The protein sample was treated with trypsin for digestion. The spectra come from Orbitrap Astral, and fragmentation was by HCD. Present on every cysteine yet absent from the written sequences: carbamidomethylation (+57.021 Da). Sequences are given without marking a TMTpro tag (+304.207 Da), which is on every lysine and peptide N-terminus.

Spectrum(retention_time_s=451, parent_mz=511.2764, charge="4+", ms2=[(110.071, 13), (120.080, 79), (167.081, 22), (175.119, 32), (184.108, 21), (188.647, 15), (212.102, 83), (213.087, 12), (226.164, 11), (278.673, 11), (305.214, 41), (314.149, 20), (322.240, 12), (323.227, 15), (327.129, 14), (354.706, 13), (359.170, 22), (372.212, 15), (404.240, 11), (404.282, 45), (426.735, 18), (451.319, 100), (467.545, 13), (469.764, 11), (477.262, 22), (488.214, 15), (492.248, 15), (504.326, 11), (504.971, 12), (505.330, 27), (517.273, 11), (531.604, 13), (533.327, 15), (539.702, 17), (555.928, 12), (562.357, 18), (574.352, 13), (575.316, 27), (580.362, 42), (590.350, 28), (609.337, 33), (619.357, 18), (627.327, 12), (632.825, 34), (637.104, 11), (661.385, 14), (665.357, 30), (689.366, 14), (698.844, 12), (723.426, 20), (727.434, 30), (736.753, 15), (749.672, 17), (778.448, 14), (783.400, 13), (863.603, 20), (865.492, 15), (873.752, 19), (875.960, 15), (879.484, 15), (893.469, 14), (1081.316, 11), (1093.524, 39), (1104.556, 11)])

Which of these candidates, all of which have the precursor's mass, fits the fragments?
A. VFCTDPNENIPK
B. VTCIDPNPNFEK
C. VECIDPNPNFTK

VTCIDPNPNFEK (B). Matching the b and y ions to the spectrum gives 3 for A, 14 for B and 4 for C.

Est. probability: 99%
Peak labels: [(451.319, "y1+"), (120.080, "imm F"), (404.282, "b1+"), (580.362, "y2+"), (305.214, "intact tag"), (632.825, "y8++"), (727.434, "y3+"), (665.357, "b3+"), (505.330, "b2+"), (575.316, "y7++"), (359.170, "int PNF"), (562.357, "y2-H2O+"), (488.214, "int PNFE"), (689.366, "y9++"), (327.129, "int DPN"), (778.448, "b4+"), (893.469, "b5+"), (469.764, "y5++"), (226.164, "y1++"), (1104.556, "b7+")]